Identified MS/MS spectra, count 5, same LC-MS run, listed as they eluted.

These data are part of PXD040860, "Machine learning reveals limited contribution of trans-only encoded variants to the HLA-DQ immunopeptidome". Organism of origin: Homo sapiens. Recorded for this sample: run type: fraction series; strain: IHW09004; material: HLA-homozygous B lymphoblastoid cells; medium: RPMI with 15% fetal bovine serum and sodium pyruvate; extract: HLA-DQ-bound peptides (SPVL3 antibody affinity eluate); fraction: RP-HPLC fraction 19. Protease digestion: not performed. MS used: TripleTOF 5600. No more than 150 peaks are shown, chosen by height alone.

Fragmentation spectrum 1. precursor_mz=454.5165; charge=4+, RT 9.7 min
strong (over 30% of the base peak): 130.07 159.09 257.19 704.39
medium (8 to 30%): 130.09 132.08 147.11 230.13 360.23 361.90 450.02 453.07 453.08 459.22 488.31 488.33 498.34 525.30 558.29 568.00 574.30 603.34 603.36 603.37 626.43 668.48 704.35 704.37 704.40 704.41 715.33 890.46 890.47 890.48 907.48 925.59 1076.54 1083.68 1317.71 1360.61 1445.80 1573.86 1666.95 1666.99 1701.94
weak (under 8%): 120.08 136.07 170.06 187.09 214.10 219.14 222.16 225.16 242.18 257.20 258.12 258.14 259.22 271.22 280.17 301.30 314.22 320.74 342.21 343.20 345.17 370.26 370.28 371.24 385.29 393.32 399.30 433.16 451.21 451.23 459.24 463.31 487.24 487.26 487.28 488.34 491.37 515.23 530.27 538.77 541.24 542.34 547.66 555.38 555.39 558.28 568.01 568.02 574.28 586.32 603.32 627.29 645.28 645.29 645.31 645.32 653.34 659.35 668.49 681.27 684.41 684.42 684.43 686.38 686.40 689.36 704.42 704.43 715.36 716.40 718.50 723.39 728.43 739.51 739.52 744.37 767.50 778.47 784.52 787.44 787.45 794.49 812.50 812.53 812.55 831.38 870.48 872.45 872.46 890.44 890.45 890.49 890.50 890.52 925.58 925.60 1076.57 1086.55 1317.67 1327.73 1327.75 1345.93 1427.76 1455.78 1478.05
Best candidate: LKKKGIAWWTDKNVK
Estimated probability: 0.99
Competing matches: none
Mass error: -10.9 ppm; Protein's organism: Homo sapiens
Ions assigned: 130.09 -> y_1-NH3+, 147.11 -> y_1+, 159.09 -> imm(W), 225.16 -> b_2-NH3+, 242.18 -> b_2+, 342.21 -> y_3-H2O+, 343.20 -> y_3-NH3+, 345.17 -> int(TDK), 360.23 -> y_3+, 370.26 -> b_7++, 370.28 -> b_3+, 371.24 -> b_9+++, 385.29 -> int(KKK), 450.02 -> precursor-H2O++++, 459.22 -> int(TDKN), 488.31 -> y_4+, 525.30 -> y_13+++, 530.27 -> y_8-NH3++, 538.77 -> y_8++, 555.39 -> b_5+, 568.00 -> y_14+++, 574.30 -> y_9++, 586.32 -> y_5-NH3+, 603.34 -> y_5+, 659.35 -> y_11++, 668.48 -> b_6+, 686.38 -> y_6-H2O+, 704.40 -> y_6+, 723.39 -> y_12++, 728.43 -> b_12++, 739.52 -> b_7+, 787.44 -> y_13++, 872.46 -> y_7-H2O+, 890.47 -> y_7+, 925.59 -> b_8+, 1076.54 -> y_8+, 1317.71 -> y_11+, 1327.75 -> b_11+, 1427.76 -> y_12-H2O+, 1445.80 -> y_12+, 1573.86 -> y_13+

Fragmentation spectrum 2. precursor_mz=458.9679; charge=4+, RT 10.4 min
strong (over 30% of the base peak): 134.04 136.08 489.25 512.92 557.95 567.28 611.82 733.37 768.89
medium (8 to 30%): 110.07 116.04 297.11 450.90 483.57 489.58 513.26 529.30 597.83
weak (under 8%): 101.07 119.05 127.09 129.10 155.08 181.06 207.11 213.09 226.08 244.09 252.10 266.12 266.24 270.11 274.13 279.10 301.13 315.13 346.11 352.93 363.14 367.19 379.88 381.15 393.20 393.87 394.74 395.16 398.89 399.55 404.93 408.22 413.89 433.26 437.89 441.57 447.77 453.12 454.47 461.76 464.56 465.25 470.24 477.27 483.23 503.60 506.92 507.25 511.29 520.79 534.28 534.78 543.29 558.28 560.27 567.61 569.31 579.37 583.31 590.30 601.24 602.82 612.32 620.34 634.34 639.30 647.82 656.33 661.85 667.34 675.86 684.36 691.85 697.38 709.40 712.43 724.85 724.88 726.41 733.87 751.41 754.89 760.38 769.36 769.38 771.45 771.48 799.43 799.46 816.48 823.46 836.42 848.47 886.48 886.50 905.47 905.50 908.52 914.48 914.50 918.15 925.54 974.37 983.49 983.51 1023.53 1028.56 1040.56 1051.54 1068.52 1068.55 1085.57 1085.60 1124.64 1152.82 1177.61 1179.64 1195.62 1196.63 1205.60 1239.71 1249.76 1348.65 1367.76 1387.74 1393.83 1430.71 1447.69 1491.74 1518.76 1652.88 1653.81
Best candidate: GPDGRLLRGHDQYAYD
Estimated probability: 0.99
Competing matches: none
Mass error: -9.6 ppm; Protein's organism: Homo sapiens
Ions assigned: 110.07 -> imm(H), 116.04 -> y_1-H2O+, 127.09 -> a_2+, 134.04 -> y_1+, 136.08 -> imm(Y), 155.08 -> b_2+, 213.09 -> int(PD), 244.09 -> int(DQ), 252.10 -> b_3-H2O+, 270.11 -> b_3+, 279.10 -> y_2-H2O+, 297.11 -> y_2+, 381.15 -> int(HDQ), 433.26 -> b_8++, 454.47 -> precursor-H2O++++, 461.76 -> b_9++, 483.23 -> b_5+, 489.25 -> b_13+++, 489.58 -> b_13+++ iso1, 512.92 -> b_14+++, 513.26 -> b_14+++ iso1, 560.27 -> y_14+++, 567.28 -> b_15+++, 567.61 -> b_15+++ iso1, 709.40 -> b_7+, 724.85 -> b_13-NH3++, 733.37 -> b_13++, 733.87 -> b_13++ iso1, 760.38 -> b_14-NH3++, 768.89 -> b_14++, 769.38 -> b_14++ iso1, 848.47 -> b_8-NH3+, 905.50 -> b_9-NH3+, 1518.76 -> b_14-H2O+

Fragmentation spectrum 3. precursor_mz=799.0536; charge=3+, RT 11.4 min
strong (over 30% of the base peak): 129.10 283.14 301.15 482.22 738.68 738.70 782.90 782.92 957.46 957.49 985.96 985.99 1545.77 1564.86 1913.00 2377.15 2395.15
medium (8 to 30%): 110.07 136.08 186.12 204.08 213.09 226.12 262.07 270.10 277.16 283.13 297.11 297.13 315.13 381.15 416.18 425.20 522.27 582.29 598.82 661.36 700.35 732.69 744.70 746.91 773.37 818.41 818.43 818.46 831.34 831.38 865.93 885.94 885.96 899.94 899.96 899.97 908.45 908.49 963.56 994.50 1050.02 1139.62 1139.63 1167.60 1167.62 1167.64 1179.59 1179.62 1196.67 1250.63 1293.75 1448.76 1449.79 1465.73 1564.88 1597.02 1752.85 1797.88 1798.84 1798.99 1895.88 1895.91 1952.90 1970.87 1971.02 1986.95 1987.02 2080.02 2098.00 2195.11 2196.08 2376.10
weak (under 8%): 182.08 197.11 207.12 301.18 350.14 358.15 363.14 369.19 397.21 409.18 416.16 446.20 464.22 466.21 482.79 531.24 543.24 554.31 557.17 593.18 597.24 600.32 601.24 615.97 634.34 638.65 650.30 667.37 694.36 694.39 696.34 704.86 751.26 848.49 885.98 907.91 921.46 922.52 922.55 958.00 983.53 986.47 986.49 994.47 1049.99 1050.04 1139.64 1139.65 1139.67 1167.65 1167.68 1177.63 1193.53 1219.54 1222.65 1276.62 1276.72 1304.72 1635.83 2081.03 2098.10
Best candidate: VGPDGRLLRGHDQYAYDGKDY
Estimated probability: 0.90
Competing matches: none
Mass error: +1.5 ppm; Protein's organism: Homo sapiens
Ions assigned: 129.10 -> a_2+, 136.08 -> imm(Y), 182.08 -> y_1+, 283.14 -> b_6-NH3++, 297.11 -> y_2+, 301.15 -> int(DGK), 381.15 -> int(HDQ), 416.18 -> y_7++, 425.20 -> y_3+, 464.22 -> y_4-H2O+, 482.22 -> y_4+, 482.79 -> b_9++, 582.29 -> b_6+, 782.90 -> b_14++, 818.43 -> b_15++, 831.34 -> y_7+, 899.96 -> b_16++, 957.46 -> b_17++, 985.96 -> b_18++, 986.47 -> b_18++ iso1, 1050.02 -> b_19++, 1635.83 -> b_15+, 1895.91 -> b_17-H2O+, 1952.90 -> b_18-H2O+, 2196.08 -> b_20-H2O+

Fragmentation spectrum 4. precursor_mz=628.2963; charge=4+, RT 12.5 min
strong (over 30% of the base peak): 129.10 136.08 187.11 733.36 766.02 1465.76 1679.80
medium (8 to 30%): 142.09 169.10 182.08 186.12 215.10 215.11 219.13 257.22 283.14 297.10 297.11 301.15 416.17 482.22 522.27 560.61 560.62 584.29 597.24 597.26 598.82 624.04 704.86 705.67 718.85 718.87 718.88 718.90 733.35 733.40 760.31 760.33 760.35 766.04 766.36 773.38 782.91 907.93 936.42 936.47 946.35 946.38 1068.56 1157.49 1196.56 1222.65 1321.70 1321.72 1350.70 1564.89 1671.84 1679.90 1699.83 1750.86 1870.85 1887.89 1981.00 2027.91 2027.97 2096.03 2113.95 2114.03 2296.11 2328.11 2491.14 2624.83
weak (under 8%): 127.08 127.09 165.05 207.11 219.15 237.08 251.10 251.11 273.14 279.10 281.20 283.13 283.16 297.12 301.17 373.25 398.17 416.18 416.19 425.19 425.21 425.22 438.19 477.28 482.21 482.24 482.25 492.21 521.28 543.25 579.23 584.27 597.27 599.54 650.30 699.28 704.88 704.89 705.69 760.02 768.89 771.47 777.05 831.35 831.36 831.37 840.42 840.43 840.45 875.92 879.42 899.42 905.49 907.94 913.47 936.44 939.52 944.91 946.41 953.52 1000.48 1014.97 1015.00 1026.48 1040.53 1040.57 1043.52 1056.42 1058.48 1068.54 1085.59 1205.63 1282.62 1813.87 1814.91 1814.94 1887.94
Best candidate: DVGPDGRLLRGHDQYAYDGKDY
Estimated probability: 0.90
Competing matches: none
Mass error: -2.4 ppm; Protein's organism: Homo sapiens
Ions assigned: 136.08 -> imm(Y), 182.08 -> y_1+, 187.11 -> a_2+, 215.10 -> b_2+, 279.10 -> y_2-H2O+, 297.11 -> y_2+, 301.15 -> int(DGK), 416.18 -> int(DGKD), 416.19 -> y_7++, 425.21 -> y_3+, 482.22 -> y_4+, 560.61 -> b_15+++, 579.23 -> y_5-H2O+, 584.29 -> b_16+++, 597.26 -> y_5+, 599.54 -> y_21++++, 624.04 -> precursor-NH3++++, 760.31 -> y_6+, 766.02 -> y_20+++, 766.36 -> y_20+++ iso1, 831.36 -> y_7+, 840.42 -> b_15++, 875.92 -> b_16++, 905.49 -> b_9-H2O+, 1014.97 -> b_18++, 1679.80 -> b_15+, 1750.86 -> b_16+, 1813.87 -> y_15+, 2296.11 -> y_20+

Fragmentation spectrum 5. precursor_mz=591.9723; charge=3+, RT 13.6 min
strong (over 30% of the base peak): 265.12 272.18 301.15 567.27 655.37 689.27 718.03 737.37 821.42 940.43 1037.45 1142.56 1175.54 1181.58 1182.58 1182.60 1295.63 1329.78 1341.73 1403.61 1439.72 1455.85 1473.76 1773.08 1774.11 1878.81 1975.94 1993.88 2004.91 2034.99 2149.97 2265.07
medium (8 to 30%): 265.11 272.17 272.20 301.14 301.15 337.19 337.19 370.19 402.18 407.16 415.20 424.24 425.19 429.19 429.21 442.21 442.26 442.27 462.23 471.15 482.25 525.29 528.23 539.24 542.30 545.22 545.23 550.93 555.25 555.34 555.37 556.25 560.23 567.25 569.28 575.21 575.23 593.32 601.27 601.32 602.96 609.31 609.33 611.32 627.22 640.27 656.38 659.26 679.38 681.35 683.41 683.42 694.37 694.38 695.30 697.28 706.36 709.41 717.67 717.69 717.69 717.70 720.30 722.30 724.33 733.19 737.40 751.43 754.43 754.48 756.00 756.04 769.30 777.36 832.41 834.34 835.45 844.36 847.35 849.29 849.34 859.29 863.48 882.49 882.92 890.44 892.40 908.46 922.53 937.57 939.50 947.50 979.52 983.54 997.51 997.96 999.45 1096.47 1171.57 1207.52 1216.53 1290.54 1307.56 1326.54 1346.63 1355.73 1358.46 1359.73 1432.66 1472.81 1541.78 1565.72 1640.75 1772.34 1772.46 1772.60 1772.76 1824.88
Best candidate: VDKVIQAQTAFSANPAN
Estimated probability: 0.90
Competing matches: none
Mass error: -6.0 ppm; Protein's organism: Homo sapiens
Ions assigned: 301.15 -> y_3+, 442.26 -> b_4+, 555.25 -> y_6-H2O+, 555.34 -> b_5+, 601.32 -> b_11++, 683.41 -> b_6+, 737.40 -> b_14++, 754.43 -> b_7+, 821.42 -> b_16++, 882.49 -> b_8+, 892.40 -> y_9+, 983.54 -> b_9+, 1341.73 -> b_13-H2O+, 1359.73 -> b_13+, 1473.76 -> b_14+, 1541.78 -> y_15-H2O+